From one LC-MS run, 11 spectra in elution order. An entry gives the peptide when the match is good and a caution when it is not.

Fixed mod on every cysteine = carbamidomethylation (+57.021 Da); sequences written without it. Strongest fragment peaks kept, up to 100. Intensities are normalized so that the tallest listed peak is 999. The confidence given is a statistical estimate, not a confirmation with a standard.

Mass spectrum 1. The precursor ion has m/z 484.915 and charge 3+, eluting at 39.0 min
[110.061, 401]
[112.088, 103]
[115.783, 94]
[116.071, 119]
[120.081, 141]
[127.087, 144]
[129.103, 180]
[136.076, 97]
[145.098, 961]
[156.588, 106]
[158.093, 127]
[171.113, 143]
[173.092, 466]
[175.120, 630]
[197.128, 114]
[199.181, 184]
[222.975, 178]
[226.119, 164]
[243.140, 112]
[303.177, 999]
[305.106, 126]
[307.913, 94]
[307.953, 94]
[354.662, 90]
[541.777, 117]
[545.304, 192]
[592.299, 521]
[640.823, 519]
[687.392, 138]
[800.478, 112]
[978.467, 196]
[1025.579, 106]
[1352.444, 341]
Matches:
1. ATPTEVSSILEQR with a sodium ion in place of a proton (+21.982 Da) (unlocalised), 90%
Protein's organism: Sordaria macrospora
Ions assigned: 112.09 is imm(R-NH3) | 145.10 is a2 | 158.09 is y1-NH3 | 173.09 is b2 | 175.12 is y1 | 303.18 is y2 | 541.78 is y9²⁺ | 545.30 is y4 | 592.30 is y10²⁺ | 640.82 is y11²⁺

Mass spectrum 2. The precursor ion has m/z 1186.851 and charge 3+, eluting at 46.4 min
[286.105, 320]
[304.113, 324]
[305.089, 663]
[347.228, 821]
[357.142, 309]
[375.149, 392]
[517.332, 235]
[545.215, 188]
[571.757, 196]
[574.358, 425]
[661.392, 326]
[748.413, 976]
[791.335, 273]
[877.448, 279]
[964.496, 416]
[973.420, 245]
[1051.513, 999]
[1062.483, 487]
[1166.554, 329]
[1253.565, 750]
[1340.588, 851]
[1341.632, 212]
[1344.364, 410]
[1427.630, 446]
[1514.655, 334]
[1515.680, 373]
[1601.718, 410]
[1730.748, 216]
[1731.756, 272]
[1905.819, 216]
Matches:
1. TGSETSLDSLASESSEASSESSSSSDSSESSGGLLSK picked at isotope +2, 90%
PTMs: none
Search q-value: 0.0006
Protein's organism: Sordaria macrospora
Ions assigned: 304.11 is internal-SES | 347.23 is y3 | 357.14 is b4-H2O | 375.15 is b4 | 517.33 is y5 | 545.22 is b6-H2O | 574.36 is y6 | 661.39 is y7 | 748.41 is y8 | 791.34 is b8 | 877.45 is y9 | 964.50 is y10 | 1051.51 is y11 | 1062.48 is b11 | 1166.55 is y12 | 1253.57 is y13 | 1340.59 is y14 | 1427.63 is y15 | 1514.66 is y16 | 1601.72 is y17 | 1730.75 is y18 | 1731.76 is y18 M+1

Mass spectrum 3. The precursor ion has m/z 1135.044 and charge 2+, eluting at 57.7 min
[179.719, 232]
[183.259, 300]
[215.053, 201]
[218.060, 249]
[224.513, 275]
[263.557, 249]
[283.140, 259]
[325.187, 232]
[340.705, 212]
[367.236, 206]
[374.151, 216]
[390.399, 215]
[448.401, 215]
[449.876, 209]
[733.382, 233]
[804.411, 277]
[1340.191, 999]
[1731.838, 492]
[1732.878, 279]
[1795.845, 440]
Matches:
1. GVGCVPINYLM(ox)EDAATAEVSR picked at isotope +1, 60%
Ions assigned: 374.15 is b4 | 733.38 is y7 | 804.41 is y8 | 1795.85 is y16

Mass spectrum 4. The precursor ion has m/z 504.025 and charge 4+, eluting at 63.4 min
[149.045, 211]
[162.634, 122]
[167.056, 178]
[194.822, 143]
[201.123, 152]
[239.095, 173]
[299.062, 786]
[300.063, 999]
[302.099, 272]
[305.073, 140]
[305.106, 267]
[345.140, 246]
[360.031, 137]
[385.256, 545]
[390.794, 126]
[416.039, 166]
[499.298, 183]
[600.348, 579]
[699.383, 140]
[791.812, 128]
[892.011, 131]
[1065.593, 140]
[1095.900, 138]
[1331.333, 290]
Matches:
1. TQDIQLVADDLTVTNPIR picked at isotope +1, 60%
Ions assigned: 302.10 is internal-ADD | 345.14 is b3 | 385.26 is y3 | 499.30 is y4 | 600.35 is y5

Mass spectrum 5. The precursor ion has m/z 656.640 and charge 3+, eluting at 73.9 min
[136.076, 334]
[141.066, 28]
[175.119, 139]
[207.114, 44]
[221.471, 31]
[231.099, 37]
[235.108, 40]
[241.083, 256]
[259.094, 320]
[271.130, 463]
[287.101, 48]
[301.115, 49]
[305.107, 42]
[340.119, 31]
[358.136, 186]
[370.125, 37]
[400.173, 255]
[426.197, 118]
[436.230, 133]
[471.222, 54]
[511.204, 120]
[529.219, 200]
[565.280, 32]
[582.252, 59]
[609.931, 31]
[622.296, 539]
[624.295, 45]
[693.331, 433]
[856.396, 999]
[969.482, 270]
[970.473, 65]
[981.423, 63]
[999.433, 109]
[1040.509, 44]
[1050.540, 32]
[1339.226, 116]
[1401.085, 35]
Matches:
1. (fo)-IEEELGDNAIYAGENFR, 80%
Ions assigned: 136.08 is imm(Y) | 175.12 is y1 | 207.11 is internal-YA-CO | 231.10 is internal-EE-CO | 235.11 is internal-YA | 241.08 is internal-EE-H2O | 259.09 is internal-EE | 271.13 is b2 | 287.10 is internal-GDN | 301.12 is internal-DNA | 358.14 is internal-GDNA | 400.17 is b3 | 436.23 is y3 | 511.20 is b4-H2O | 529.22 is b4 | 565.28 is y4 | 622.30 is y5 | 624.30 is b5-H2O | 693.33 is y6 | 856.40 is y7 | 969.48 is y8 | 981.42 is b9-H2O | 999.43 is b9 | 1040.51 is y9

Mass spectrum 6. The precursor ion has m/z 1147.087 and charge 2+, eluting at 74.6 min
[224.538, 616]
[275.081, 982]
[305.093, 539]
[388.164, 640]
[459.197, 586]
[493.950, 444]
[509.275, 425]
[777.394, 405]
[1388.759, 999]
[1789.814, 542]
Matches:
1. NCIASSASIASNLLLCDELLK picked at isotope +1, 90%
PTMs: only the fixed ones
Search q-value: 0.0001
Protein's organism: Sordaria macrospora
Ions assigned: 275.08 is b2 | 388.16 is b3 | 459.20 is b4 | 777.39 is y6 | 1388.76 is y12

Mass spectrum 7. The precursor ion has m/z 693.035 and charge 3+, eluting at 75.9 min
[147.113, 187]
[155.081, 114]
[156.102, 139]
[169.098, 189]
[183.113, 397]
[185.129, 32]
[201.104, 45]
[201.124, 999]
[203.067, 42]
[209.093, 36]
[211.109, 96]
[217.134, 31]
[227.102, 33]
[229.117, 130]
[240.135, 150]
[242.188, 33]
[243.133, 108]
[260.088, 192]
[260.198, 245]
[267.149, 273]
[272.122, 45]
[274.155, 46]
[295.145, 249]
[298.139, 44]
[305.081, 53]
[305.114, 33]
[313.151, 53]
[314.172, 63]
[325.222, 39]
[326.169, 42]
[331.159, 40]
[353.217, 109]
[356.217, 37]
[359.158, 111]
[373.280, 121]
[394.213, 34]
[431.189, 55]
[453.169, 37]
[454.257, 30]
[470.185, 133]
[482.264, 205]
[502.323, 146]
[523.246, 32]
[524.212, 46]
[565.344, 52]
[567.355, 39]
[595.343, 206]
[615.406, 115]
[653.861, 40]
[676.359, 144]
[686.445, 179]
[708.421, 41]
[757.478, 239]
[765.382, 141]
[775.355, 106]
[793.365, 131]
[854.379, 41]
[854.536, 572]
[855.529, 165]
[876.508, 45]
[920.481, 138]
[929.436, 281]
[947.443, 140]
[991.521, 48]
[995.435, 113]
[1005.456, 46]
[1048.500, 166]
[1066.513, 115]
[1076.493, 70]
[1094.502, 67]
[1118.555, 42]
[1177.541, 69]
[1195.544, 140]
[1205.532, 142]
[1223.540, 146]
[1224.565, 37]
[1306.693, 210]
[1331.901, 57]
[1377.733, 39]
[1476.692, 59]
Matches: no confident match

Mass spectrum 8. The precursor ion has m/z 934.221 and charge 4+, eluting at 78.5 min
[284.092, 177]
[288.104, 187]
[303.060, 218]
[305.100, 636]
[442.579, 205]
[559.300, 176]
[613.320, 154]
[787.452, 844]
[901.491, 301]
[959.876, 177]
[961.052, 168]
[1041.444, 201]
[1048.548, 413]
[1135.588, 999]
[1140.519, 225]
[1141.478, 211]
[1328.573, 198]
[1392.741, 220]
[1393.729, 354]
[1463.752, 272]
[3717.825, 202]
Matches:
1. NDGNPATHSFVTSPDLVVAM(ox)SIAGSLSFNPLTDTLK picked at isotope +1, 90%
PTMs: oxidation on M20
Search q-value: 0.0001
Protein's organism: Sordaria macrospora
Ions assigned: 559.30 is y5-H2O | 787.45 is y7 | 901.49 is y8 | 1041.44 is b10 | 1048.55 is y9 | 1135.59 is y10 | 1140.52 is b11 | 1328.57 is b13 | 1392.74 is y13 | 1463.75 is y14

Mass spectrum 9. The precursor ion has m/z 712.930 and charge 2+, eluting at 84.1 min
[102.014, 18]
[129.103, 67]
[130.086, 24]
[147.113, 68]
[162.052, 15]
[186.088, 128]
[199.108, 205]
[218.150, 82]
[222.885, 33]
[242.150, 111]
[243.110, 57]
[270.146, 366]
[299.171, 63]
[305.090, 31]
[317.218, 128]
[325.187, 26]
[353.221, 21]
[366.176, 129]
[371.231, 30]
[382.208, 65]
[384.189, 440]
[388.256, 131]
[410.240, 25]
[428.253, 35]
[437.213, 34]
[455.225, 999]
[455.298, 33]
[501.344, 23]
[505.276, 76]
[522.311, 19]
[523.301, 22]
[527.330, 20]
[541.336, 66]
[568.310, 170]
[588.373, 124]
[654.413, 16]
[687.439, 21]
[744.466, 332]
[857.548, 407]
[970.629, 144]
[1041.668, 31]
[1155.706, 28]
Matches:
1. (fo)-LGANAILGVSLAVAK, 90%
PTMs: formylation on the N-terminus
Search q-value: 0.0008
Protein's organism: Sordaria macrospora
Ions assigned: 129.10 is y1-H2O | 130.09 is y1-NH3 | 147.11 is y1 | 186.09 is internal-AN | 199.11 is b2 | 218.15 is y2 | 242.15 is a3 | 243.11 is internal-GAN | 270.15 is b3 | 299.17 is internal-NAI | 317.22 is y3 | 366.18 is b4-H2O | 371.23 is y4-NH3 | 384.19 is b4 | 388.26 is y4 | 437.21 is b5-H2O | 455.23 is b5 | 501.34 is y5 | 568.31 is b6 | 588.37 is y6 | 687.44 is y7 | 744.47 is y8 | 857.55 is y9 | 970.63 is y10 | 1041.67 is y11 | 1155.71 is y12

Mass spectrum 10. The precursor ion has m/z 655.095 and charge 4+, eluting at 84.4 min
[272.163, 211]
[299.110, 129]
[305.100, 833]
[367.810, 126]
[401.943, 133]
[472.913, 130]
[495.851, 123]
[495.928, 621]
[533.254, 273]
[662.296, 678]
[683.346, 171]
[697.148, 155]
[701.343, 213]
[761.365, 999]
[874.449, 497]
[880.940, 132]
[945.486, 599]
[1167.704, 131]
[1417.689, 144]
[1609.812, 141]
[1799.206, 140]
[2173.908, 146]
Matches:
1. TGLVDASGVASLLGTTEVAIVEADAEK picked at isotope +1, 90%
PTMs: none
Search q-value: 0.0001
Protein's organism: Sordaria macrospora
Ions assigned: 272.16 is b3 | 533.25 is y5 | 662.30 is y6 | 701.34 is b8 | 761.37 is y7 | 874.45 is y8 | 945.49 is y9

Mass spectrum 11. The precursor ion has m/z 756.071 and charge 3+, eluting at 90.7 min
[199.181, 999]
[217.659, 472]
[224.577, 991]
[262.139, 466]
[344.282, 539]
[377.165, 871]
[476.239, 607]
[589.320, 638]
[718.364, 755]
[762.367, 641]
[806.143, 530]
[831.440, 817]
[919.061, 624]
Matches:
1. IIYVDDGVLAFEVLEIVDDK picked at isotope +1, 90%
PTMs: none
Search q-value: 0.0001
Protein's organism: Sordaria macrospora
Ions assigned: 199.18 is a2 | 262.14 is y2 | 377.17 is y3 | 476.24 is y4 | 589.32 is y5 | 718.36 is y6 | 831.44 is y7

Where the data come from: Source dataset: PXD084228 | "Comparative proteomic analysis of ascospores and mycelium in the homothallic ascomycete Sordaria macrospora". This one is from Sordaria macrospora. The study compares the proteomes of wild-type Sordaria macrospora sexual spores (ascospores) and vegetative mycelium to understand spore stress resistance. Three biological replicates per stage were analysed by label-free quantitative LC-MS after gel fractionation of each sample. Experimental condition: genotype: wild type; medium: SWG medium. Protein digestion was performed with trypsin. The mass spectrometer used was Q Exactive HF, with HCD as the fragmentation method.